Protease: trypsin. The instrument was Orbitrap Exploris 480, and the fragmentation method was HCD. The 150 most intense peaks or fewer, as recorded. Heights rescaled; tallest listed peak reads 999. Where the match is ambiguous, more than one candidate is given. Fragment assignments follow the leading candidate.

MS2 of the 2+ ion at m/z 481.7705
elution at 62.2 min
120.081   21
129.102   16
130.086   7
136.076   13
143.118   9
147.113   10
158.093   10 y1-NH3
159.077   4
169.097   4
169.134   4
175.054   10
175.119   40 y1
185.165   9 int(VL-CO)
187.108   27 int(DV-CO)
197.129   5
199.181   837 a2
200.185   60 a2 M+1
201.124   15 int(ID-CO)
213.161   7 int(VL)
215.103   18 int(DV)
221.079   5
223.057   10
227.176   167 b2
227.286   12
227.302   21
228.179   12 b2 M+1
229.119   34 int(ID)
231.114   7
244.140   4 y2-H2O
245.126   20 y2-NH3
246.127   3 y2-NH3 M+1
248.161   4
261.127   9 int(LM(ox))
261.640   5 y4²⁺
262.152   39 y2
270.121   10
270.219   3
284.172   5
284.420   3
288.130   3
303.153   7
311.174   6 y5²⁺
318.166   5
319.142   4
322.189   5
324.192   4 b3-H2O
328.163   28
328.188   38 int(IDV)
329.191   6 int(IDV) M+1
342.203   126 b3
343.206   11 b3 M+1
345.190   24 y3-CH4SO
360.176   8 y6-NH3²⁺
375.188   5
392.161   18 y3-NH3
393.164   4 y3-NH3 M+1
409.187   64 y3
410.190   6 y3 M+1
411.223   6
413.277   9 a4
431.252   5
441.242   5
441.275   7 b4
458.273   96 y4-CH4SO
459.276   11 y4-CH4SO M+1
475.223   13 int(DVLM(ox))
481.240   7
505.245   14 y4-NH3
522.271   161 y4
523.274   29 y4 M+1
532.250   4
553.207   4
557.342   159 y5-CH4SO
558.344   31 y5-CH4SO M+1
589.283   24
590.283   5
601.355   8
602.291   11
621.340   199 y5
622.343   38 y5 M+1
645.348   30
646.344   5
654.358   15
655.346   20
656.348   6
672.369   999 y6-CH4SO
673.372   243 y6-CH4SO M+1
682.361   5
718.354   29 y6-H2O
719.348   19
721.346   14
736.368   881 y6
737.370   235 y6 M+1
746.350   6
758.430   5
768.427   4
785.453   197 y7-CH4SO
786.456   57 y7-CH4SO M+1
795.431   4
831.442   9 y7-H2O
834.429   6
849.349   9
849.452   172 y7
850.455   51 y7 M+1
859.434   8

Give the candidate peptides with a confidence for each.
IIDVLM(ox)SR (0.99)

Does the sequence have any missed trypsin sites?
No missed sites.

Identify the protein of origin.
Autophagy-related protein 3 (ATG3, Q0WWQ1), residues 267 to 274; it is shared, with other genes numbering 1.

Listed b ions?
b2, b3 and b4.

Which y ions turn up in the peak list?
y1, y2, y3, y4, y5, y6 and y7.